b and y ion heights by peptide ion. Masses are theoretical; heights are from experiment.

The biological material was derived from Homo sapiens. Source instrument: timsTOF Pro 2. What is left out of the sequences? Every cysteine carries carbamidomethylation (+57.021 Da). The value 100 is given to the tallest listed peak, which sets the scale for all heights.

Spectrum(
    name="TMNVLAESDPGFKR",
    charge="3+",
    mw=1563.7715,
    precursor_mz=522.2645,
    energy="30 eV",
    peaks=[(347.138,39,"b3"),(446.207,15,"b4"),(507.304,84,"y4"),(604.357,100,"y5"),(806.416,78,"y7"),(935.458,73,"y8")]
)

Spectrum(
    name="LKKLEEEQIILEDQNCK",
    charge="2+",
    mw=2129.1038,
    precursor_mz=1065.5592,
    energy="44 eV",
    peaks=[(370.281,72,"b3"),(483.365,89,"b4"),(612.408,52,"b5"),(664.272,77,"y5"),(741.451,63,"b6"),(793.315,100,"y6"),(998.552,77,"b8"),(1019.483,18,"y8"),(1111.636,34,"b9"),(1224.720,14,"b10"),(1466.846,37,"b12"),(1647.753,70,"y13")]
)

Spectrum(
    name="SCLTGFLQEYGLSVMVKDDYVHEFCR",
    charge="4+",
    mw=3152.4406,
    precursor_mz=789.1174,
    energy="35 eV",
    peaks=[(248.070,17,"b2"),(335.150,15,"y2"),(361.154,62,"b3"),(462.202,46,"b4"),(482.218,17,"y3"),(611.261,100,"y4"),(620.756,80,"y9++"),(666.292,40,"b6"),(684.804,68,"y10++"),(748.320,89,"y5"),(779.376,71,"b7"),(892.908,46,"y14++"),(949.450,66,"y15++"),(977.961,78,"y16++"),(1059.493,34,"y17++"),(1124.014,92,"y18++"),(1125.478,57,"y8"),(1188.043,15,"y19++"),(1240.505,71,"y9"),(1244.585,17,"y20++"),(1346.630,17,"y22++"),(1368.600,48,"y10")]
)

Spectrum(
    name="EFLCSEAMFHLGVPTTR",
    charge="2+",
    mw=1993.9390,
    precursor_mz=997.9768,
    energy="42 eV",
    peaks=[(474.267,100,"y4"),(573.336,12,"y5"),(630.357,14,"y6"),(743.441,42,"y7"),(837.345,27,"b7"),(968.385,55,"b8"),(1252.513,27,"b10"),(1365.597,50,"b11")]
)

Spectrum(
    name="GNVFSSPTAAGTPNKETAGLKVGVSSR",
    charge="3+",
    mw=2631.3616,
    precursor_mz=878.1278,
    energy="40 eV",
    peaks=[(271.140,41,"b3"),(505.241,28,"b5"),(604.341,50,"y6"),(771.934,47,"y15++"),(886.487,39,"y18++"),(922.005,14,"y19++"),(932.447,14,"b10"),(972.529,49,"y20++"),(1021.055,90,"y21++"),(1064.555,100,"b22++"),(1064.572,23,"y22++"),(1108.088,42,"y23++"),(1181.622,85,"y24++"),(1203.669,12,"y12"),(1429.707,35,"b15")]
)